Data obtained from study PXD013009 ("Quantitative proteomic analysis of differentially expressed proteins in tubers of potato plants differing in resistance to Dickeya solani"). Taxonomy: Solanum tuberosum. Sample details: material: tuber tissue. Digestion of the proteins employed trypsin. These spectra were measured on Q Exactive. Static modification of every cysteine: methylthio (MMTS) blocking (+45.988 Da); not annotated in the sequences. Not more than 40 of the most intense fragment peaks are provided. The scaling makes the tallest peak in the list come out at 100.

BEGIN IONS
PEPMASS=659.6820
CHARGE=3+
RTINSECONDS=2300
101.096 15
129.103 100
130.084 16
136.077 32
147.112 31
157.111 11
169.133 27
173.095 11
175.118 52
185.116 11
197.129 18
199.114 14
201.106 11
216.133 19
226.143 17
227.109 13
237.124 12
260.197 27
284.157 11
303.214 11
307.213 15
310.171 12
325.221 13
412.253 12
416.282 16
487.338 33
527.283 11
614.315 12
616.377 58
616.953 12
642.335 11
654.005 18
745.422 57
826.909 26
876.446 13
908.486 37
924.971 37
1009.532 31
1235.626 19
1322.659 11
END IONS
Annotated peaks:
y1 +R: 175.12
y2 +K: 303.21
y4 +AL: 487.34
y5 +E: 616.38
y6 +E: 745.42
y7 +Y: 908.49
y8 +T: 1009.53
y10 +PE: 1235.63
y11 +S: 1322.66
y14^2 +SKD: 826.91
y15^2 +V: 876.45
y16^2 +P: 924.97
b3 +KPV: 325.22
b4 +S: 412.25
b3-H2O: 307.21
parent-NH3^3: 654.01
internal-PV-CO: 169.13
internal-PV: 197.13
internal-SK: 216.13
internal-PVSKD: 527.28
internal-PVSKDS: 614.32
imm Y: 136.08
Peptide matches:
1. KPVSKDSPETYEEALKR (confidence 0.98)
Intensity explained: 61%
Bond coverage: 13 of 16
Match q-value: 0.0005
Order not fixed by the main ion series: K5-D6, P8-E9, A14-L15